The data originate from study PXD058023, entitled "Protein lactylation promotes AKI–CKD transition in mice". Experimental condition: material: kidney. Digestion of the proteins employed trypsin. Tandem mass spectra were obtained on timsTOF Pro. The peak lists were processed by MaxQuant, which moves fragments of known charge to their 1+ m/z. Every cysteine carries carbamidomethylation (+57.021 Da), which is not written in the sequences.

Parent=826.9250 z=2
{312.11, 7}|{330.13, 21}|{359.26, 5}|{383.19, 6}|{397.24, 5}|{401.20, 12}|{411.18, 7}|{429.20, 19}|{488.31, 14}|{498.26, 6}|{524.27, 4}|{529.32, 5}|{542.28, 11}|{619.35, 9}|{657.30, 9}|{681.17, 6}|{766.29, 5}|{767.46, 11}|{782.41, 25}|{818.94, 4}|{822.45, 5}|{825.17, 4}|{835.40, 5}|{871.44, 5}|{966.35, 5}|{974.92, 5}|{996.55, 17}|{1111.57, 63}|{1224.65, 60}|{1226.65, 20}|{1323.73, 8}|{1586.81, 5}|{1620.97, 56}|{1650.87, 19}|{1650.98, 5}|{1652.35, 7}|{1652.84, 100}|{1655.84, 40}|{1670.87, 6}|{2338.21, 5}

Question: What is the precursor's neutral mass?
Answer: It comes to 1651.835 Da, via (m/z − 1.00728) × 2.

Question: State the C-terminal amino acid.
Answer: Lysine, K.

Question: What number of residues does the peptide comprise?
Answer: 13 residues in total.

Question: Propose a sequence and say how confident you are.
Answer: EEAVIDK[hydroxyisobutyryl]YMELVK (high, 90%)

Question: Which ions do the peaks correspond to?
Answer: 359.26 (y3); 488.31 (y4); 619.35 (y5); 782.41 (y6); 996.55 (y7); 1111.57 (y8); 1224.65 (y9); 1323.73 (y10); 330.13 (b3); 429.20 (b4); 542.28 (b5); 657.30 (b6); 871.44 (b7); 383.19 (y6-NH3++); 312.11 (b3-H2O); 411.18 (b4-H2O); 524.27 (b5-H2O); 401.20 (a4); 1652.84 (precursor)

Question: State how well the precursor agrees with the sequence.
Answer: m/z (calc) = 826.9262; error = -1.5 ppm.

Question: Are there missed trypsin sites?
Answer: The peptide contains none.

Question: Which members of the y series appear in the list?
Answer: y3, y4, y5, y6, y7, y8, y9 and y10.

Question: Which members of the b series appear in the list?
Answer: b3, b4, b5, b6 and b7.